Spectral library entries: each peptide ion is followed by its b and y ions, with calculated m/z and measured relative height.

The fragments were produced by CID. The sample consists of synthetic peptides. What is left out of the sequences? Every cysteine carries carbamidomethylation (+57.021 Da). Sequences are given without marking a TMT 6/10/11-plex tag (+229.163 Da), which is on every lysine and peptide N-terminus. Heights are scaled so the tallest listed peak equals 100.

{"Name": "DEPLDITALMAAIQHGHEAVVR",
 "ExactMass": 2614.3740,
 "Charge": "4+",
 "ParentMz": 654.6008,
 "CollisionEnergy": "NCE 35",
 "msms": [[274.187, 2, "y2"], [345.197, 1, "b1"], [384.212, 2, "y7++"], [444.293, 4, "y4"], [452.741, 7, "y8++"], [473.582, 15, "y13+++"], [474.240, 12, "b2"], [516.770, 4, "y9++"], [568.638, 22, "y16+++"], [571.292, 7, "b3"], [573.336, 29, "y5"], [606.333, 14, "y17+++"], [608.831, 29, "y11++"], [644.349, 74, "y12++"], [681.689, 5, "b17+++"], [684.377, 13, "b4"], [710.394, 100, "y6"], [714.721, 4, "y20+++"], [724.703, 6, "b18+++"], [748.382, 3, "b19+++"], [757.735, 7, "y21+++"], [766.412, 72, "y14++"], [767.416, 15, "y7"], [781.405, 5, "b20+++"], [799.404, 28, "b5"], [801.930, 45, "y15++"], [814.428, 3, "b21+++"], [852.454, 41, "y16++"], [904.475, 5, "y8"], [908.996, 5, "y17++"], [912.488, 9, "b6"], [924.990, 2, "b15++"], [953.501, 1, "b16++"], [966.510, 9, "y18++"], [1013.535, 2, "b7"], [1084.572, 7, "b8"], [1086.552, 1, "b18++"], [1197.656, 1, "b9"]]}

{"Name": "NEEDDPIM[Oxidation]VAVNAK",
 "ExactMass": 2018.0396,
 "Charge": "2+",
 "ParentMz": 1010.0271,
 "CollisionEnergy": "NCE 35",
 "msms": [[344.213, 2, "b1"], [376.276, 4, "y1"], [447.313, 5, "y2"], [473.256, 4, "b2"], [561.356, 12, "y3"], [602.298, 6, "b3"], [660.424, 7, "y4"], [717.325, 42, "b4"], [731.461, 14, "y5"], [830.530, 6, "y6"], [832.352, 100, "b5"], [929.405, 1, "b6"], [1042.489, 8, "b7"], [1187.702, 41, "y9"], [1189.524, 5, "b8"], [1288.593, 5, "b9"], [1302.729, 16, "y10"], [1359.630, 4, "b10"], [1417.756, 3, "y11"], [1458.698, 6, "b11"], [1546.798, 2, "y12"], [1572.741, 2, "b12"], [1643.778, 2, "b13"]]}

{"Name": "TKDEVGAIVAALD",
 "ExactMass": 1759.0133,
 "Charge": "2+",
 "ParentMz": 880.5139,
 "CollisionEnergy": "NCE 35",
 "msms": [[544.821, 2, "b6++"], [580.340, 19, "b7++"], [601.356, 1, "y6"], [636.882, 35, "b8++"], [672.393, 2, "y7"], [686.416, 45, "b9++"], [688.476, 2, "b2"], [715.409, 2, "y12++"], [721.935, 76, "b10++"], [729.414, 1, "y8"], [757.453, 100, "b11++"], [803.503, 8, "b3"], [813.995, 26, "b12++"], [828.483, 5, "y9"], [932.545, 2, "b4"], [957.525, 1, "y10"], [1031.614, 2, "b5"], [1088.635, 1, "b6"], [1159.672, 2, "b7"], [1272.756, 4, "b8"], [1371.825, 2, "b9"]]}

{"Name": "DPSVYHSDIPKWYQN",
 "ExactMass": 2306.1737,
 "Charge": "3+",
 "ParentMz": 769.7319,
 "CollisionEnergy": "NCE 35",
 "msms": [[345.197, 11, "b1"], [424.183, 1, "y3"], [442.250, 1, "b2"], [464.740, 13, "b6++"], [508.256, 11, "b7++"], [529.282, 2, "b3"], [532.790, 7, "y6++"], [565.769, 100, "b8++"], [589.332, 2, "y7++"], [610.262, 4, "y4"], [622.311, 60, "b9++"], [628.350, 20, "b4"], [670.838, 4, "b10++"], [690.361, 3, "y9++"], [758.891, 7, "y10++"], [791.414, 24, "b5"], [840.423, 3, "y11++"], [849.467, 16, "b11++"], [928.473, 7, "b6"], [933.473, 4, "y13++"], [942.506, 10, "b12++"], [967.520, 2, "y5"], [981.999, 12, "y14++"], [1015.505, 2, "b7"], [1024.038, 9, "b13++"], [1064.573, 55, "y6"], [1130.532, 4, "b8"], [1177.657, 6, "y7"], [1243.616, 4, "b9"], [1292.684, 3, "y8"], [1379.716, 5, "y9"]]}

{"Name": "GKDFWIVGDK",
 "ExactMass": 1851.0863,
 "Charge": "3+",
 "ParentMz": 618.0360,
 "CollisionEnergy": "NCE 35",
 "msms": [[322.728, 2, "b2++"], [376.276, 31, "y1"], [380.242, 100, "b3++"], [453.776, 14, "b4++"], [491.303, 7, "y2"], [546.816, 63, "b5++"], [548.324, 50, "y3"], [603.358, 77, "b6++"], [604.829, 15, "y8++"], [647.393, 40, "y4"], [652.892, 56, "b7++"], [681.403, 12, "b8++"], [738.916, 43, "b9++"], [759.477, 3, "b3"], [760.477, 14, "y5"], [906.545, 2, "b4"], [946.556, 4, "y6"], [1092.624, 2, "b5"], [1093.624, 20, "y7"], [1205.708, 1, "b6"]]}

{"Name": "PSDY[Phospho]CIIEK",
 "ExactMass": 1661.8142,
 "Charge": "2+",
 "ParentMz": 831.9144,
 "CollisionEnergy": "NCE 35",
 "msms": [[376.276, 49, "y1"], [414.255, 11, "b2"], [505.318, 49, "y2"], [529.282, 100, "b3"], [618.402, 27, "y3"], [731.486, 9, "y4"], [772.312, 8, "b4"], [891.517, 10, "y5"], [932.342, 8, "b5"], [1045.426, 24, "b6"], [1134.547, 91, "y6"], [1158.510, 44, "b7"], [1249.574, 12, "y7"], [1287.553, 52, "b8"], [1336.606, 10, "y8"]]}

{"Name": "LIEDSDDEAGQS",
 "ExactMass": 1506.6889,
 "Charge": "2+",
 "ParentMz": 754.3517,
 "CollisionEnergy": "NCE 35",
 "msms": [[291.130, 9, "y3"], [343.254, 13, "b1"], [362.167, 11, "y4"], [456.338, 34, "b2"], [491.210, 6, "y5"], [585.381, 19, "b3"], [606.237, 13, "y6"], [700.408, 19, "b4"], [721.263, 11, "y7"], [787.440, 6, "b5"], [808.296, 4, "y8"], [902.467, 19, "b6"], [923.322, 11, "y9"], [1017.494, 21, "b7"], [1052.365, 45, "y10"], [1146.536, 100, "b8"], [1165.449, 6, "y11"], [1217.573, 77, "b9"], [1274.595, 30, "b10"]]}

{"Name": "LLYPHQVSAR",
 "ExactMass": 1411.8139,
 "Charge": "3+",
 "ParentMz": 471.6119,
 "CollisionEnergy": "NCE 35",
 "msms": [[175.119, 10, "y1"], [246.156, 2, "y2"], [333.188, 17, "y3"], [343.254, 4, "b1"], [349.191, 8, "y6++"], [397.717, 25, "y7++"], [427.260, 65, "b5++"], [432.257, 64, "y4"], [456.338, 23, "b2"], [491.290, 62, "b6++"], [535.791, 1, "y9++"], [540.824, 14, "b7++"], [560.315, 98, "y5"], [584.340, 4, "b8++"], [619.402, 100, "b3"], [697.374, 21, "y6"], [716.454, 12, "b4"], [794.427, 5, "y7"], [853.513, 8, "b5"]]}

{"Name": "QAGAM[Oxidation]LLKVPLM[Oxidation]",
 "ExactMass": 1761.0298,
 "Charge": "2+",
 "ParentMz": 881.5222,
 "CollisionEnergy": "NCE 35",
 "msms": [[358.229, 6, "b1"], [376.190, 15, "y3"], [429.266, 4, "b2"], [475.258, 4, "y4"], [486.287, 3, "b3"], [529.846, 2, "y7++"], [557.324, 6, "b4"], [644.397, 33, "b8++"], [667.393, 2, "y10++"], [693.931, 100, "b9++"], [702.911, 3, "y11++"], [704.360, 5, "b5"], [742.457, 3, "b10++"], [798.999, 27, "b11++"], [817.444, 69, "b6"], [832.516, 14, "y5"], [930.528, 9, "b7"], [945.600, 5, "y6"], [1058.684, 3, "y7"], [1205.720, 3, "y8"], [1276.757, 2, "y9"], [1287.786, 7, "b8"], [1333.778, 4, "y10"], [1386.854, 31, "b9"], [1404.816, 5, "y11"]]}

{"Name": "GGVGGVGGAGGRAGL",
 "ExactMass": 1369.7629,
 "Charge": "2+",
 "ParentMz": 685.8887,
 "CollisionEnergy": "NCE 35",
 "msms": [[287.192, 13, "b1"], [344.213, 32, "b2"], [416.262, 10, "y4"], [443.282, 39, "b3"], [473.283, 3, "y5"], [500.303, 23, "b4"], [530.305, 13, "y6"], [542.797, 16, "y14++"], [556.312, 100, "b12++"], [557.324, 65, "b5"], [591.831, 10, "b13++"], [601.342, 10, "y7"], [620.341, 32, "b14++"], [656.393, 58, "b6"], [658.363, 13, "y8"], [713.414, 32, "b7"], [715.385, 58, "y9"], [770.436, 35, "b8"], [814.453, 19, "y10"], [841.473, 48, "b9"], [871.474, 26, "y11"], [898.494, 23, "b10"], [928.496, 81, "y12"], [955.516, 16, "b11"], [1027.564, 13, "y13"], [1084.586, 19, "y14"]]}

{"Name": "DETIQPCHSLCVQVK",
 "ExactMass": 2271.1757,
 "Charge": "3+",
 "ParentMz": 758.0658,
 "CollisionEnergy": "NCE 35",
 "msms": [[345.197, 32, "b1"], [376.276, 48, "y1"], [431.755, 2, "y5++"], [474.240, 100, "b2"], [475.344, 55, "y2"], [531.813, 3, "y7++"], [575.287, 8, "b3"], [600.342, 16, "y8++"], [603.403, 42, "y3"], [605.790, 28, "b8++"], [649.306, 48, "b9++"], [680.357, 6, "y9++"], [688.371, 23, "b4"], [702.471, 34, "y4"], [705.848, 29, "b10++"], [728.884, 39, "y10++"], [785.863, 16, "b11++"], [792.913, 3, "y11++"], [816.430, 73, "b5"], [835.397, 20, "b12++"], [849.455, 1, "y12++"], [862.502, 43, "y5"], [899.979, 44, "y13++"], [913.483, 2, "b6"], [948.961, 27, "b14++"], [964.500, 7, "y14++"], [975.586, 24, "y6"], [1062.618, 24, "y7"], [1073.513, 19, "b7"], [1199.677, 5, "y8"], [1210.572, 4, "b8"], [1297.604, 1, "b9"], [1359.707, 14, "y9"], [1456.760, 4, "y10"]]}

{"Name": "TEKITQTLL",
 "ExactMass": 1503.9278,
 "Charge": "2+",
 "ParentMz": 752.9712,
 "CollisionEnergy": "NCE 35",
 "msms": [[331.218, 2, "b1"], [460.260, 5, "b2"], [465.805, 7, "b4++"], [474.292, 2, "y4"], [516.329, 9, "b5++"], [523.345, 1, "y7++"], [580.358, 34, "b6++"], [587.866, 3, "y8++"], [630.882, 100, "b7++"], [687.424, 55, "b8++"], [688.424, 27, "y6"], [817.518, 4, "b3"], [930.602, 6, "b4"], [1031.650, 4, "b5"], [1045.682, 5, "y7"], [1159.709, 3, "b6"], [1174.724, 3, "y8"], [1260.756, 1, "b7"]]}